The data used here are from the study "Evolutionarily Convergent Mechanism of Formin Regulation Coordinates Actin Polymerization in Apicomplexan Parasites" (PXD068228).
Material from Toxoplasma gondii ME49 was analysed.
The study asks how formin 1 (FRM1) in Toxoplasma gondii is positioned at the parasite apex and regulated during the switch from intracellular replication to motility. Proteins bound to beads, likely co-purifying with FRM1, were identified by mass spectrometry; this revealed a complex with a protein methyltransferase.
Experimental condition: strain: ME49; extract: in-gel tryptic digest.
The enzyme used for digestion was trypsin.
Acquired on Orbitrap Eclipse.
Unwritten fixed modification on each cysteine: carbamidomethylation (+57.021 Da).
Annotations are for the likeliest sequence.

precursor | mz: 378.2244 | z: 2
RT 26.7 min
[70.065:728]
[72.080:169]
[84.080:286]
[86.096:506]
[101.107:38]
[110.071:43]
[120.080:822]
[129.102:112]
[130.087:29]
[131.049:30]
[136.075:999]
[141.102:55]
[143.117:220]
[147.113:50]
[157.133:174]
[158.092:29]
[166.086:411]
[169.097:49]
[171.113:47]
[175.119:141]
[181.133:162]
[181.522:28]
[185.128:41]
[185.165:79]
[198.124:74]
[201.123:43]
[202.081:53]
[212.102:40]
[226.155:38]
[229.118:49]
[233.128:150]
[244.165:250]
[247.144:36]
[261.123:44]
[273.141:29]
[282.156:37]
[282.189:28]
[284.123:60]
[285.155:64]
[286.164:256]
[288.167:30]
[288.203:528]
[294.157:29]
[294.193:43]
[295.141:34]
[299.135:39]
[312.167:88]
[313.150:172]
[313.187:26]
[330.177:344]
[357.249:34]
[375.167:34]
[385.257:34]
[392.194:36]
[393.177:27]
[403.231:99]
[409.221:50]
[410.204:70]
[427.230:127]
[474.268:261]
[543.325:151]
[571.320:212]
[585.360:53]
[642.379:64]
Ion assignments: {"175.119": "y1+", "288.203": "y2+", "403.231": "y3+", "474.268": "y4+", "571.320": "y5+", "286.164": "y5++", "185.128": "b2+", "158.092": "y1-NH3+", "157.133": "a2+", "284.123": "internal-PAD", "70.065": "imm P", "86.096": "imm L/I"}
Peptide: LAPADLR - 0.99
Precursor mass error: +0.7 ppm
Explained intensity: 33%
Source protein: Uncharacterized protein (TGME49_268260, S8F0U0)
Location: 509-515
Species: Toxoplasma gondii
Neutral mass: 754.434 Da
Residues the ladder does not order: L1-A2